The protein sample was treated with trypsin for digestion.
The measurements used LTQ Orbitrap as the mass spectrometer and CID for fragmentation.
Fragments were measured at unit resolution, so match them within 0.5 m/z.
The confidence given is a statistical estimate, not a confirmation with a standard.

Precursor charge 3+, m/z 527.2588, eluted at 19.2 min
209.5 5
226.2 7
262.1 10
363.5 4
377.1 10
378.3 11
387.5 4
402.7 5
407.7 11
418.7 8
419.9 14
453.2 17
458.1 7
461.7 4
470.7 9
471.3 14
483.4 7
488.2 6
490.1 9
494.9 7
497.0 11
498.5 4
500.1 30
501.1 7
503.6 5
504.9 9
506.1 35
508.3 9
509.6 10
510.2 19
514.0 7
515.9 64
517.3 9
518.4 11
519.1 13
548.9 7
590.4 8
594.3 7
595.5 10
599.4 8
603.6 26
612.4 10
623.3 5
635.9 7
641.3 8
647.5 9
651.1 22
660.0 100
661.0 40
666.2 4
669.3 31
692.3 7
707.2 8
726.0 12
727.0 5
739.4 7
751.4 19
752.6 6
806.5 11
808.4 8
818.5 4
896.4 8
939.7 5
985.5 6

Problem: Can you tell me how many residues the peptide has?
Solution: Its length is 13 residues.

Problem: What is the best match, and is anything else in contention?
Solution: NM(ox)IHETNEHTLPK
P(correct): 98%
Not ruled out: none

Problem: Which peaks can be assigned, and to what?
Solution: {"y2-H2O": 226.2, "b2": 262.1, "y7++ or b7-H2O++": 419.9, "y8++": 470.7, "y5": 595.5, "y10++ or b10-H2O++": 603.6, "b10++": 612.4, "b5-H2O": 623.3, "b5": 641.3, "y11-H2O++": 651.1, "y11++": 660.0, "b8": 985.5}